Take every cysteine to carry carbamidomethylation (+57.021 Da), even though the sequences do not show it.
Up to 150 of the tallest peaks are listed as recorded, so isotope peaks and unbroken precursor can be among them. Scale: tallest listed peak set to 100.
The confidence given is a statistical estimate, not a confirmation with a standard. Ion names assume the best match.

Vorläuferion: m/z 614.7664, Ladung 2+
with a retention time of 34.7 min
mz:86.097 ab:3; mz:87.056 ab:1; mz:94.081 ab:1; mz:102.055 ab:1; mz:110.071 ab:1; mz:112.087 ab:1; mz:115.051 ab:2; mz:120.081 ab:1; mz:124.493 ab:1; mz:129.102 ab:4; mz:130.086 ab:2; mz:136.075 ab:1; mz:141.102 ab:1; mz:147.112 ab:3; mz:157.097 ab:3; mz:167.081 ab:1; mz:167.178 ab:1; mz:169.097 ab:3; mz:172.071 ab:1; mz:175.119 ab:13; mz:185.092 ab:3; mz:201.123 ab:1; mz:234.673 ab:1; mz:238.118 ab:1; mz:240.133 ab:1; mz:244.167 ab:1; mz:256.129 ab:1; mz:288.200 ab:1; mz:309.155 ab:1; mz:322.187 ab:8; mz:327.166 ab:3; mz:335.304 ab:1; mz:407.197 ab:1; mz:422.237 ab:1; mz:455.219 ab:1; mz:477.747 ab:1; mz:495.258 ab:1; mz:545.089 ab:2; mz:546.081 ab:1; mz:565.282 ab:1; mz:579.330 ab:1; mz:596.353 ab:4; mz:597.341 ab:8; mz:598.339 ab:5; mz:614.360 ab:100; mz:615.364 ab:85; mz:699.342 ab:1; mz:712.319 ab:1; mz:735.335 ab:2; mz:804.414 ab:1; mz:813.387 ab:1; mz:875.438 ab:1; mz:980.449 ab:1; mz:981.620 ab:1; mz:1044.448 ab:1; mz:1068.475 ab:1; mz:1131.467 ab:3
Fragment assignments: 175.119 is y1, 322.187 is y2, 565.282 is y5, 712.319 is y6, 1044.448 is y10, 1131.467 is y11, 185.092 is b2, 980.449 is y10-CH4SO, 167.081 is b2-H2O, 157.097 is a2, 112.087 is imm. R-NH3, 120.081 is imm. F
Sequence: PSSSASM[+15.9949]AGDFR
Estimated probability: 0.99
Modifications: oxidation on M7; Chemical formula: C49H77N15O20S; Calculated monoisotopic mass: 1227.5190 Da; Backbone bonds with an ion: 6 of 11; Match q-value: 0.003; Source protein: Sorbin and SH3 domain-containing protein 2 (Sorbs2, Q3UTJ2); Location: 323-334

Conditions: The analysed material came from Mus musculus. The sample: strain: Pkd1 flox/flox; Pax8rtTA; TetOCre; material: primary kidney cell culture; extract: anti-Anks3 immunoprecipitate, 75 kDa gel band. Protease: trypsin. The instrument in this experiment was Q Exactive Plus.